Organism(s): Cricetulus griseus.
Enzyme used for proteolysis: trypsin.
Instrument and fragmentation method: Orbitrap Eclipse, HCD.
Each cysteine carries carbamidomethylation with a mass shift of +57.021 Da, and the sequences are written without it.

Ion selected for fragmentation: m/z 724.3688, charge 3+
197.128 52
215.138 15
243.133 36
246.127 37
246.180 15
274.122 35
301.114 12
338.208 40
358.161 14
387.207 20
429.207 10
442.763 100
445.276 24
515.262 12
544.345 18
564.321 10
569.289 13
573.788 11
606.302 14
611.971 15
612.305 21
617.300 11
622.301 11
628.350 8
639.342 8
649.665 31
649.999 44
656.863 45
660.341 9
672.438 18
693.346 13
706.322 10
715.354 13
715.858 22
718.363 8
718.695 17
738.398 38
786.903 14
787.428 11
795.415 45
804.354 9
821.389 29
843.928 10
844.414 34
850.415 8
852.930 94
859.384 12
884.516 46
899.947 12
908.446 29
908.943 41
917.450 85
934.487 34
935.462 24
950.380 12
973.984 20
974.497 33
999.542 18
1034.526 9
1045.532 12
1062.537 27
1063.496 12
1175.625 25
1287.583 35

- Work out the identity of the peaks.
  246.180 -> y_2 +VK, 445.276 -> y_4 +AQ, 544.345 -> y_5 +V, 672.438 -> y_6 +K, 884.516 -> y_8 +PD, 442.763 -> y_8^2+, 999.542 -> y_9 +D, 564.321 -> y_10^2+ +K, 628.350 -> y_11^2+ +Q, 656.863 -> y_12^2+ +G, 738.398 -> y_13^2+ +Y, 795.415 -> y_14^2+ +N, 852.930 -> y_15^2+ +D, 917.450 -> y_16^2+ +E, 611.971 -> y_16^3+, 973.984 -> y_17^2+ +L, 649.665 -> y_17^3+, 338.208 -> b_3 +(-17.03)-QIL, 859.384 -> b_7, 1287.583 -> b_11, 786.903 -> y_14-NH3^2+, 843.928 -> y_15-H2O^2+, 844.414 -> y_15-NH3^2+, 908.446 -> y_16-H2O^2+, 908.943 -> y_16-NH3^2+, 197.128 -> a_2, 718.363 -> parent-H2O^3+, 718.695 -> parent-NH3^3+, 215.138 -> int(LE-CO), 243.133 -> int(LE), 358.161 -> int(LED), 429.207 -> int(GQKD), 639.342 -> int(PDKVAQ), 612.305 -> y_16^3+ 13C, 649.999 -> y_17^3+ 13C

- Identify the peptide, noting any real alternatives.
  (-17.03)-QILEDNYGQKDPDKVAQVK, probability 99%
Probably co-isolated: CLLQIQASTGETK, 2+, precursor 724.87. Ions: 274.122 -> b_2, 387.207 -> b_3, 515.262 -> b_4, 622.301 -> y_6, 934.487 -> y_9, 1062.537 -> y_10, 1175.625 -> y_11